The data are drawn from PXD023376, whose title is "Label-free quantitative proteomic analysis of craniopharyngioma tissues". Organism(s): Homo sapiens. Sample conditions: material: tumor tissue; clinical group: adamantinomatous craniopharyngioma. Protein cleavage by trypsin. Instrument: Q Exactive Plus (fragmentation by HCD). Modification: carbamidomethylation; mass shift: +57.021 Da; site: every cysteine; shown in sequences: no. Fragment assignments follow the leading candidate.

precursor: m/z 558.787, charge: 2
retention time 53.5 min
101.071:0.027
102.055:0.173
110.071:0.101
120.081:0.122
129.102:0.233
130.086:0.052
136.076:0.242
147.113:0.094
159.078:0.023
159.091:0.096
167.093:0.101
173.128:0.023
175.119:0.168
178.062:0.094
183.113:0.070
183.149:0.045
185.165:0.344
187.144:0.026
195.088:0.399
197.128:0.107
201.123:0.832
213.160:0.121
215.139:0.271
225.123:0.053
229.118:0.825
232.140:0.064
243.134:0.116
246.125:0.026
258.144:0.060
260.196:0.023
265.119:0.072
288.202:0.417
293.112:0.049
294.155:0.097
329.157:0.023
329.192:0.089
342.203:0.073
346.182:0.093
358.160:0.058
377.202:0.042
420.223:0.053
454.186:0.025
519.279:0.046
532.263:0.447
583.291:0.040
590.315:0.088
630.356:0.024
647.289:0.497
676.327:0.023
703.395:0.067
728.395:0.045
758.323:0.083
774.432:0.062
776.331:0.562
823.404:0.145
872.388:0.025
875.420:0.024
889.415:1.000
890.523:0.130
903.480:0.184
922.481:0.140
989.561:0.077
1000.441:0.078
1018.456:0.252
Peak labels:
110.071: imm. H
120.081: imm. F
167.093: a2
175.119: y1
195.088: b2
288.202: y2
294.155: b3
454.186: b4
823.404: y6
922.481: y7
Likeliest peptide: GHVCIFDIR
Match probability: 0.98
PTMs: only the fixed ones
Explained intensity: 17%
Organism: Homo sapiens
Observed mass: 1115.559 Da
Residues whose order the peaks leave open: G1-H2, I5-D7
Looks chimeric with: VELEDWNGR, 2+, precursor 559.27. Ions: b2 229.118, y2 232.140, b3 342.203, y3 346.182, y4 532.263, y5 647.289, y6 776.331, y7 889.415, y8 1018.456